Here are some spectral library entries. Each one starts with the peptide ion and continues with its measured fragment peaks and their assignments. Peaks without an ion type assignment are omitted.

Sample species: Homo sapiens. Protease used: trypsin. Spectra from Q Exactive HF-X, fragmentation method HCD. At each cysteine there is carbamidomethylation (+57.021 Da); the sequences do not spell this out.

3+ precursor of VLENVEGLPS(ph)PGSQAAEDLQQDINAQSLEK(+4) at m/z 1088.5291
201.124 169 internal-SL
213.160 200 b2
215.140 189 internal-LE-28
243.134 196 internal-LE
244.093 183 internal-EN
262.169 258 y2-18
280.182 249 y2
342.205 152 b3
343.159 166 internal-ENV
393.265 166 y3
456.247 237 b4
480.297 657 y4
555.317 293 b5
591.330 132 y5-17
608.354 377 y5
679.397 330 y6
684.351 234 b6
724.357 306 b7-17
741.372 303 b7
793.441 999 y7
836.453 169 b8-18
837.444 609 b8-17
854.473 580 b8
906.526 532 y8
1021.558 959 y9
1073.531 308 y20^2
1132.577 402 y10-17
1149.607 836 y10
1156.587 257 y22-98^2
1174.626 209 b12-98
1197.554 489 b11-18
1205.563 685 y22^2
1260.623 339 y11-17
1277.671 546 y11
1390.740 261 y12
1505.769 427 y13
1634.799 281 y14
1705.837 310 y15
ID confidence: fairly high, 90%
Competing matches: VLENVEGLPSPGS(ph)QAAEDLQQDINAQSLEK(+4) - very low, 5%

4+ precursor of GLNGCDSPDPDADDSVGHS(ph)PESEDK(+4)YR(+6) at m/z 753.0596
203.067 116 internal-DS
213.087 999 internal-PD
217.082 134 internal-ES
218.060 119 internal-GC
276.065 191 internal-CD
284.124 111 internal-PDA
285.156 110 b3
300.119 125 internal-DSP
332.103 139 internal-NGC
333.086 81 internal-GCD
342.179 130 b4
363.096 143 internal-CDS
399.151 156 internal-DPDA
420.120 104 internal-GCDS
425.166 76 internal-PDPD
447.129 73 internal-NGCD
476.323 300 y3
514.177 138 internal-PDADD
517.260 161 y8^2
591.348 132 y4
620.305 122 y10-98^2
648.819 155 y11-98^2
686.253 104 b7-18
687.243 166 b7-17
697.802 156 y11^2
698.630 426 y18^3
741.863 183 y13-98^2
747.332 84 y12^2
769.316 169 y20^3
790.859 186 y13^2
798.328 107 y21^3
799.379 200 y14-98^2
807.432 176 y6
848.369 233 y14^2
856.891 257 y15-98^2
892.413 373 y16-98^2
897.370 74 y15-17^2
898.340 88 b9-18
899.320 126 b9-17
905.882 237 y15^2
916.349 201 b9
932.394 75 y16-18^2
941.407 242 y16^2
949.928 194 y17-98^2
998.452 934 y18-98^2
1015.509 68 y8-18
1033.523 621 y8
1038.433 175 y18-18^2
1047.442 765 y18^2
1055.960 144 y19-98^2
1095.968 69 y19-18^2
1102.539 129 y9-98
1104.496 322 y20-98^2
1153.493 169 y20^2
1200.523 99 y9
1296.616 91 y11-98
1394.599 84 y11
ID confidence: high, 99%

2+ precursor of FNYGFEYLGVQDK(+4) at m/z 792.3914
221.093 66 internal-YG
234.123 171 a2
244.093 141 internal-QD
245.094 287 b2-17
250.120 148 internal-NY-28
262.119 999 b2
266.165 125 y2
277.119 86 internal-FE
278.115 99 internal-NY
335.138 83 internal-NYG
376.215 189 y3-18
377.197 186 y3-17
394.224 219 y3
408.160 58 b3-17
425.185 55 b3
465.175 156 b4-17
493.293 125 y4
497.205 86 internal-YGFE
550.315 661 y5
663.399 364 y6
826.465 550 y7
937.496 123 y8-18
955.505 447 y8
1102.582 259 y9
1159.597 665 y10
1322.658 448 y11
ID confidence: high, 99%

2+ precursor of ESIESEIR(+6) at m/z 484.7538
201.124 31 internal-SI
215.139 71 internal-IE-28
217.082 128 b2
243.134 83 internal-IE
277.197 61 y2-17
294.224 417 y2
312.156 83 b3-18
328.115 27 internal-ESE-18
330.167 29 b3
346.125 24 internal-ESE
367.712 14 y6-18^2
376.715 11 y6^2
405.257 27 y3-18
423.267 121 y3
441.199 26 b4-18
459.210 12 b4
492.287 26 y4-18
493.274 19 y4-17
510.299 803 y4
621.331 345 y5-18
639.341 999 y5
734.409 13 y6-18
752.426 245 y6
821.451 14 y7-18
839.459 102 y7
ID confidence: high, 99%